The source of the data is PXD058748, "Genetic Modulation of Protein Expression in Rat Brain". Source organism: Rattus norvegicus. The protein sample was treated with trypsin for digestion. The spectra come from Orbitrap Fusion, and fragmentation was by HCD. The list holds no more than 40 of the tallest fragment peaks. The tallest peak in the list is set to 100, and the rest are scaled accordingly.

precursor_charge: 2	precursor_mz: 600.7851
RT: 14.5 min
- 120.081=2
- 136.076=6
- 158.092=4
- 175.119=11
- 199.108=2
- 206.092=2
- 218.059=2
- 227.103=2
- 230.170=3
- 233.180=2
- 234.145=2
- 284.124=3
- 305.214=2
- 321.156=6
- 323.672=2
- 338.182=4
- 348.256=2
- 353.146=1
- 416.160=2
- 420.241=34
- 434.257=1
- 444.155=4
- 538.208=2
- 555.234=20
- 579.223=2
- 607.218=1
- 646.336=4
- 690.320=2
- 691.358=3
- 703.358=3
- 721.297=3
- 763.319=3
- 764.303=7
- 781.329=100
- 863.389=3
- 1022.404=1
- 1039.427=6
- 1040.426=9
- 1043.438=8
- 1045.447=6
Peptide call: [TMTpro]-DPEGC[Carbamidomethyl]YR
Chance of being right: 0.98
Mods: a TMTpro tag on the N-terminus and carbamidomethylation on C5 | Calculated monoisotopic mass: 1199.5566 Da | Share of listed intensity explained: 79% | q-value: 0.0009 | Observed mass: 1199.556 Da
Labelled peaks: {"136.076": "Imm-Y", "158.092": "y1-NH3", "175.119": "y1", "199.108": "int. PE-CO", "218.059": "int. GC[Carbamidomethyl]", "227.103": "int. PE", "284.124": "int. PEG", "305.214": "tag ion", "321.156": "y2-NH3", "338.182": "y2", "420.241": "b1", "444.155": "int. PEGC[Carbamidomethyl]", "538.208": "y4-NH3", "555.234": "y4", "607.218": "int. PEGC[Carbamidomethyl]Y", "646.336": "b3", "703.358": "b4", "763.319": "y6-H2O", "764.303": "y6-NH3", "781.329": "y6", "863.389": "b5"}